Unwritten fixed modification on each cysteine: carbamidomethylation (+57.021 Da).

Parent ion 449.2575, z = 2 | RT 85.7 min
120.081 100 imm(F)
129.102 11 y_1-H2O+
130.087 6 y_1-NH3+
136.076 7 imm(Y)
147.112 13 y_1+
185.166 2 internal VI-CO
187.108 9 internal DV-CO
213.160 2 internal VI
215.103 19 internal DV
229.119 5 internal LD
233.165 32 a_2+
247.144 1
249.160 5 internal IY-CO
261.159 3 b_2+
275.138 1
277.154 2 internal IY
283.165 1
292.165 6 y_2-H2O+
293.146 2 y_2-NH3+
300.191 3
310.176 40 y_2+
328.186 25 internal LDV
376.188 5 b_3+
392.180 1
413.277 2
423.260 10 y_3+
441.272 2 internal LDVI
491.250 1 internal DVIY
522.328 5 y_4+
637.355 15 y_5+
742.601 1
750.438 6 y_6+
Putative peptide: FLDVIYK (confident, 99%)
Modified residues: none
Precursor mass error: -0.3 ppm
Explained intensity: 97%
Bonds covered: 6 of 6
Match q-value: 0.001
Measured neutral mass: 896.500 Da
Order taken from the database: none

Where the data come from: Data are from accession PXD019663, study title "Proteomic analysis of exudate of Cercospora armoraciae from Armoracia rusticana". The analysed material came from Cercospora armoraciae. The sample: material: hyphal exudate droplets; medium: potato dextrose agar; time: 20 days growth. The digestion used trypsin. Acquired on Orbitrap Fusion Lumos.